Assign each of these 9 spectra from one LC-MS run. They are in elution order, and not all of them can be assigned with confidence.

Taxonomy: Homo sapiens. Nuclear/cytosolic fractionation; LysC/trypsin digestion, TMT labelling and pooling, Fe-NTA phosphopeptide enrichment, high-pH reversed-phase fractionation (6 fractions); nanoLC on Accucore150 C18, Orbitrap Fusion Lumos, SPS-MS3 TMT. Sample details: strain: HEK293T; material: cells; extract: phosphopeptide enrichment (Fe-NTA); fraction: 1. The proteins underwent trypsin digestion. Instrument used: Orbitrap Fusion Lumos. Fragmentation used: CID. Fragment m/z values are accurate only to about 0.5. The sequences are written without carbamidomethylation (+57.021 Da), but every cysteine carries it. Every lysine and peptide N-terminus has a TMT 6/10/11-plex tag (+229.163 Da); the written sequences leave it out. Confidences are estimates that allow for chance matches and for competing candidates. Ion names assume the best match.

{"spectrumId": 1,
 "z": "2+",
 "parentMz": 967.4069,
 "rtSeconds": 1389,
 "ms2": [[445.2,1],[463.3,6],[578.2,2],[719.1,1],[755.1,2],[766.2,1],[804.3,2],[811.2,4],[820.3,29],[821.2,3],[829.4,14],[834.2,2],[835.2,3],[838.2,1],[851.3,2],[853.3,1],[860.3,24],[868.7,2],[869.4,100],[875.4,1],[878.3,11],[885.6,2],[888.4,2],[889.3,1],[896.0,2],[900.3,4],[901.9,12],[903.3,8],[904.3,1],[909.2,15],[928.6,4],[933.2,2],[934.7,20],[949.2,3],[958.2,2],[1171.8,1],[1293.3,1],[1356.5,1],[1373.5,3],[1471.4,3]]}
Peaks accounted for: 463.3 [y2], 903.3 [y6], 1356.5 [b9], 1471.4 [b10], 885.6 [y6-H2O], 766.2 [b5-H3PO4], 933.2 [b6-H3PO4], 1373.5 [b10-H3PO4], 958.2 [p-H2O(2+)], 904.3 [y6 isotope]
Possible peptides:
1. SRS[Phospho]GS[Phospho]S[Phospho]PEVDSK (0.35)
2. S[Phospho]RSGS[Phospho]S[Phospho]PEVDSK (0.30)
3. S[Phospho]RS[Phospho]GSS[Phospho]PEVDSK (0.20)
4. another sequence or form (0.15)
The doubt is over which residue is modified.

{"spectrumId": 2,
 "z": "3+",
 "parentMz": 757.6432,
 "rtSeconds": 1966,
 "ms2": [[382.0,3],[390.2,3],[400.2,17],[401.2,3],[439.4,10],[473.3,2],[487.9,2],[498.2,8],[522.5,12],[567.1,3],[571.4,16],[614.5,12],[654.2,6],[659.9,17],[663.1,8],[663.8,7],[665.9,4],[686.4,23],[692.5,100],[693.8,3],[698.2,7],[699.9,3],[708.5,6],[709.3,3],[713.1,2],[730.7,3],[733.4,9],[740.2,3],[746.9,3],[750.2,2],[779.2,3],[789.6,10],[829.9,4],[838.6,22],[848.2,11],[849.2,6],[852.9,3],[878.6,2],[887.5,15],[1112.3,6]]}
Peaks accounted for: 400.2 [y3], 439.4 [y7(2+)], 571.4 [y9(2+)], 498.2 [b2], 852.9 [b13(2+)], 733.4 [y13-H3PO4(2+)], 848.2 [b6-H3PO4], 614.5 [b9(2+) or y11-H3PO4(2+)], 838.6 [y15-H3PO4(2+) or y14(2+)], 887.5 [y15(2+) or b14-H3PO4(2+)], 401.2 [y3 isotope], 849.2 [b6-H3PO4 isotope]
Possible peptides:
1. ST[Phospho]PLAS[Phospho]PSPS[Phospho]PGRS[Phospho]PQR (0.35)
2. ST[Phospho]PLAS[Phospho]PS[Phospho]PSPGRS[Phospho]PQR (0.20)
3. S[Phospho]TPLAS[Phospho]PSPS[Phospho]PGRS[Phospho]PQR (0.15)
4. ST[Phospho]PLASPS[Phospho]PS[Phospho]PGRS[Phospho]PQR (0.15)
5. another sequence or form (0.15)
The doubt is over which residue is modified.

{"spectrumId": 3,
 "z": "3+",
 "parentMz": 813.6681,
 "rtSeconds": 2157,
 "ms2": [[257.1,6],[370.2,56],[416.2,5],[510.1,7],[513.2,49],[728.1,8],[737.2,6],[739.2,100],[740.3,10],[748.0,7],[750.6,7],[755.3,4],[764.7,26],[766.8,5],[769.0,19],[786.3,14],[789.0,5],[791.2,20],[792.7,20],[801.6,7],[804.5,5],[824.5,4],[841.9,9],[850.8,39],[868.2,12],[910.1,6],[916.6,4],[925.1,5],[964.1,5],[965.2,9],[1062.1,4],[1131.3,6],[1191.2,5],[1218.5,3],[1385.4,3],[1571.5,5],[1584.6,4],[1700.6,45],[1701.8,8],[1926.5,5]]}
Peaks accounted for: 804.5 [y14(2+)], 416.2 [b7(2+)], 755.3 [y14-H3PO4(2+)], 868.2 [y16-NH3(2+)]
Possible peptides:
1. AQSNGSGNGSDS[Phospho]EMDTSSLER picked at isotope +1 (0.15)
2. AQSNGSGNGS[Phospho]DSEMDTSSLER picked at isotope +1 (0.10)
3. AQSNGSGNGSDSEMDTS[Phospho]SLER picked at isotope +1 (0.05)
4. AQSNGSGNGSDSEMDTSS[Phospho]LER picked at isotope +1 (0.05)
5. another sequence or form (0.65)
The doubt is over which residue is modified.

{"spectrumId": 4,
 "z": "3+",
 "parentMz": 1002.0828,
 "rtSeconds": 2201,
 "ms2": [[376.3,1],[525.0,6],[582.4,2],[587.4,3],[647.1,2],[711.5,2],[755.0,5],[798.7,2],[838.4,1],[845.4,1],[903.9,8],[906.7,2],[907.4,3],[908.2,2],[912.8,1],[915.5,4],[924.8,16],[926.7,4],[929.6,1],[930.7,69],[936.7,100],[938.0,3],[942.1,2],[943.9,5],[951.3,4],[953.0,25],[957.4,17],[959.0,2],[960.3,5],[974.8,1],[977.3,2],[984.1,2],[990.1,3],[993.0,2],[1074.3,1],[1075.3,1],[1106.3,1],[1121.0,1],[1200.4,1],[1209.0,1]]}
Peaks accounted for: 525.0 [y7(2+)], 755.0 [y11(2+)], 587.4 [b3], 960.3 [b6]
Possible peptides:
1. ELDEEDNS[Phospho]SS[Phospho]SEEDRESTAQK picked at isotope +1 (0.30)
2. ELDEEDNSS[Phospho]S[Phospho]SEEDRESTAQK picked at isotope +1 (0.25)
3. ELDEEDNS[Phospho]S[Phospho]SSEEDRESTAQK picked at isotope +1 (0.15)
4. ELDEEDNS[Phospho]SSS[Phospho]EEDRESTAQK picked at isotope +1 (0.10)
5. another sequence or form (0.20)
The doubt is over which residue is modified.

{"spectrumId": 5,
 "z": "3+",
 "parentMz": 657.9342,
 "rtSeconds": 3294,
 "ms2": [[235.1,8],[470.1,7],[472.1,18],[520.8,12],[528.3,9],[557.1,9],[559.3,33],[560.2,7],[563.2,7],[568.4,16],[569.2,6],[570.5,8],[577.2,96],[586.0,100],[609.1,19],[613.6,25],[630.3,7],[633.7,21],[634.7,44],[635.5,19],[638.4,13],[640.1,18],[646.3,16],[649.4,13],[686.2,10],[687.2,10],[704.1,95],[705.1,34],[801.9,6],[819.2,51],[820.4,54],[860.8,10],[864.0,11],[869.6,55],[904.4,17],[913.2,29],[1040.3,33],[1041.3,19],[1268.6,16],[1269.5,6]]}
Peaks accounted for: 235.1 [y2], 704.1 [y6], 819.2 [y7], 1040.3 [b7], 520.8 [b7(2+)], 577.2 [b8(2+)], 1268.6 [b9], 634.7 [b9(2+)], 869.6 [b13(2+)], 913.2 [b14(2+)], 686.2 [y6-H2O], 687.2 [y6-NH3], 528.3 [b8-H3PO4(2+)], 820.4 [b13-H3PO4(2+)], 864.0 [b14-H3PO4(2+)], 472.1 [b2 or b7-H3PO4(2+)], 586.0 [b3 or b9-H3PO4(2+)], 860.8 [b13-H2O(2+) or b13-NH3(2+)], 705.1 [y6 isotope], 1041.3 [b7 isotope], 1269.5 [b9 isotope]
Possible peptides:
1. ELNGDS[Phospho]DLDPENESE (0.90)

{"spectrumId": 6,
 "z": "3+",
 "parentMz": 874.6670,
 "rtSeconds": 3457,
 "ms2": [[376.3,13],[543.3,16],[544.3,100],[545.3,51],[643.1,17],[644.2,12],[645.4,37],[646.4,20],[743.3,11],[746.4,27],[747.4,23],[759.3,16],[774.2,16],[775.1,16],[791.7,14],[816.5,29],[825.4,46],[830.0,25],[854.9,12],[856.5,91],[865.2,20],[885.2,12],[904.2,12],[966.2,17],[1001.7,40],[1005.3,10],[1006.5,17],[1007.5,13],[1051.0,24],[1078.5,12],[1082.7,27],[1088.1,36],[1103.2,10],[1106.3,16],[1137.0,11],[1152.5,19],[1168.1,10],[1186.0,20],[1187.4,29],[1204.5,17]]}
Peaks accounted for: 743.3 [b5], 856.5 [b6], 1152.5 [b8], 885.2 [b13(2+)], 1051.0 [b16(2+)], 1137.0 [b18(2+)], 1187.4 [b19(2+)], 1001.7 [b16-H3PO4(2+)], 1088.1 [b18-H3PO4(2+)], 1006.5 [b7-NH3 or b15-H2O(2+)]
Possible peptides:
1. AGEQQLS[Phospho]EPEDM[Oxidation]EMEAGDTDD (0.50)
2. AGEQQLS[Phospho]EPEDMEM[Oxidation]EAGDTDD (0.10)
3. another sequence or form (0.40)
The doubt is over which residue is modified.

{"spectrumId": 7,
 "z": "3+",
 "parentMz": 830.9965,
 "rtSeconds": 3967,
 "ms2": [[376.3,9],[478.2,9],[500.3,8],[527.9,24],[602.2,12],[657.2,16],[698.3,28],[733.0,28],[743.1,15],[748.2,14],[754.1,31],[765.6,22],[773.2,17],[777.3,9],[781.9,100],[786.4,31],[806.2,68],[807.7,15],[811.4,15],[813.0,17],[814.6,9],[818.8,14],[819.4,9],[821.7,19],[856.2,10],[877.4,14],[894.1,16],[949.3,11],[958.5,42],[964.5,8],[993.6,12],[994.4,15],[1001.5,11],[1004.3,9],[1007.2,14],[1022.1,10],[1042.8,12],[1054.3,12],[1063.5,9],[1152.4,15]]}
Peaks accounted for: 478.2 [y5], 1152.4 [b8], 813.0 [b12(2+)], 877.4 [b13(2+)], 1042.8 [b16(2+)], 698.3 [b11-H3PO4(2+)], 894.1 [b14-H3PO4(2+)], 958.5 [b15-H3PO4(2+)]
Possible peptides:
1. AGEQQLS[Phospho]EPEDMEMEAGDTD (0.60)
2. another sequence or form (0.40)

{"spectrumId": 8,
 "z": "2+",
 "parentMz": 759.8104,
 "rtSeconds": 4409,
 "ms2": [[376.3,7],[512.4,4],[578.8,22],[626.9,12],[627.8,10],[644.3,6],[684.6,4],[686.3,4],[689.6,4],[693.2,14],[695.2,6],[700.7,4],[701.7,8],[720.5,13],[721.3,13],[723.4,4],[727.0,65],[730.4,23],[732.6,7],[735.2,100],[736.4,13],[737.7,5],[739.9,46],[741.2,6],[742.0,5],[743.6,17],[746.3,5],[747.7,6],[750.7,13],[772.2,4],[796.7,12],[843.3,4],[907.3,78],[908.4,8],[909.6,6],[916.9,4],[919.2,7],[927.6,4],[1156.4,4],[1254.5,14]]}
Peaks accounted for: 1254.5 [b8], 1156.4 [b8-H3PO4], 686.3 [a4], 750.7 [p-H2O(2+)]
Possible peptides:
1. LELEEDS[Phospho]EMD (0.60)
2. another sequence or form (0.40)

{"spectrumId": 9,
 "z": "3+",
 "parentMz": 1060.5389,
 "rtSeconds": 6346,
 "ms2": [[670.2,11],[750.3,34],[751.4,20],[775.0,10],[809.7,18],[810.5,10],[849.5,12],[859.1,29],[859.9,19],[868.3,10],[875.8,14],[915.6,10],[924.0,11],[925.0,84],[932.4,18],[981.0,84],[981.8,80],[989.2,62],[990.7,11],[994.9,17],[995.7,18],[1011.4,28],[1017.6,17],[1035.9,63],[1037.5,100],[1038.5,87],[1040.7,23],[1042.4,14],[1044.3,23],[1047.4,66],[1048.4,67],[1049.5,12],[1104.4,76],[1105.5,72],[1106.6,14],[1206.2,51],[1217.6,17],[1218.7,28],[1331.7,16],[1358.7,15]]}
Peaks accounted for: 750.3 [y5], 849.5 [y6], 1047.4 [y8], 1104.4 [y9], 1217.6 [y10], 775.0 [b12(2+)], 868.3 [b14(2+)], 981.0 [b16(2+)], 1037.5 [b17(2+)], 670.2 [b5-H3PO4], 915.6 [b15-H2O(2+)], 932.4 [y7-H2O or b16-H3PO4(2+)], 751.4 [y5 isotope]
Possible peptides:
1. AGWGS[Phospho]PCHLSGESVILLGPTVGTESK picked at isotope +2 (0.75)
2. AGWGSPCHLS[Phospho]GESVILLGPTVGTESK picked at isotope +2 (0.10)
3. AGWGSPCHLSGES[Phospho]VILLGPTVGTESK picked at isotope +2 (0.05)
The doubt is over which residue is modified.